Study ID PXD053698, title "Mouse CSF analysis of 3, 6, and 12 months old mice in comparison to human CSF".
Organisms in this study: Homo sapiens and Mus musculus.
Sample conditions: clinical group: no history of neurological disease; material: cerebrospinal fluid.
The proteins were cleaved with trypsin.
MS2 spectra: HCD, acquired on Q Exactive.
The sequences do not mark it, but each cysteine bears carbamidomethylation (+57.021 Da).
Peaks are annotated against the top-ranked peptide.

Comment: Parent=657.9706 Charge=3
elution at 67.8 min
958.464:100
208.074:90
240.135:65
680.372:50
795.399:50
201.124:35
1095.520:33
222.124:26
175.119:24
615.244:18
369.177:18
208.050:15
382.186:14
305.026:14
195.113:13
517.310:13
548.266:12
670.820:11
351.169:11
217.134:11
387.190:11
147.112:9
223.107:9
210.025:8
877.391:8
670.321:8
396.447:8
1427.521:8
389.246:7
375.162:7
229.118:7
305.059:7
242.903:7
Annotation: y1 +R 175.119 | y3 +TL 389.246 | y4 +Q 517.310 | y5 +Y 680.372 | y6 +D 795.399 | y7 +Y 958.464 | y8 +H 1095.520 | y8(2+) 548.266 | y10(2+) +PF 670.321 | b3 +EKE 387.190 | b2-H2O 240.135 | b3-H2O 369.177 | b5-H2O 615.244 | PFH internal 382.186 | y10(2+) iso1 670.820
Peptide: EKEMDPFHYDYQTLR
Estimated confidence: 0.99
Share of listed intensity explained: 60%
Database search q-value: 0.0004
From protein: FXYD domain-containing ion transport regulator 6 (FXYD6, Q9H0Q3)
Residues whose order the peaks leave open: E1-E3, M4-D5, P6-F7, T13-L14